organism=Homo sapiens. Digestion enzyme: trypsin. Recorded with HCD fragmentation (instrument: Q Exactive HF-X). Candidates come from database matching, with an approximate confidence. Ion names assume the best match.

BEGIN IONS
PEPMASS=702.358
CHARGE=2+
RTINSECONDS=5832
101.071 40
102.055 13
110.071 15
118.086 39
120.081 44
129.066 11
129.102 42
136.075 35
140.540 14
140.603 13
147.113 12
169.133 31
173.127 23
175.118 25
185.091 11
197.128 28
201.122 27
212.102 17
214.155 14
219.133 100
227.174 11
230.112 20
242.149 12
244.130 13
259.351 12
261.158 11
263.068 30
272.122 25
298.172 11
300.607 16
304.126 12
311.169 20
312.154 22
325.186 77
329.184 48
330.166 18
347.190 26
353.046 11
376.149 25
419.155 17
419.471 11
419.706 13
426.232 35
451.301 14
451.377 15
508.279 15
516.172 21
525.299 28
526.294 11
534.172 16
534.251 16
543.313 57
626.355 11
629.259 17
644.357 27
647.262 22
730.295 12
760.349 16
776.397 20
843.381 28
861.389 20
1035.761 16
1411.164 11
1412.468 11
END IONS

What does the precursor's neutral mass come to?
1402.701 Da, where the mass equals 2 times (m/z − 1.00728).

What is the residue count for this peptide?
It has 13 residues.

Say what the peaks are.
mz,ion
118.086,y1
219.133,y2
347.190,y3
543.313,y5
644.357,y6
272.122,b3
419.155,b4
647.262,b6
760.349,b7
861.389,b8
201.122,y2-H2O
329.184,y3-H2O
330.166,y3-NH3
525.299,y5-H2O
626.355,y6-H2O
516.172,b5-H2O
629.259,b6-H2O
843.381,b8-H2O
244.130,a3
298.172,internal TPV
325.186,internal PVQ
376.149,internal M(+15.99)DL
426.232,internal TPVQ
101.071,imm Q

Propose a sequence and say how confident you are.
DGVM(+15.99)DLLTPVQTV
Assignment confidence: 99%

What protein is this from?
Probable proline--tRNA ligase, mitochondrial (PARS2, Q7L3T8), residues 463 to 475.

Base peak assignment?
You are looking at y2 at m/z 219.133, which corresponds to the last 2 residues (TV), charge 1+.

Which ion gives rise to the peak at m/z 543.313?
The ion observed at m/z 543.313 is y5. It represents the last 5 residues (PVQTV), charge 1+.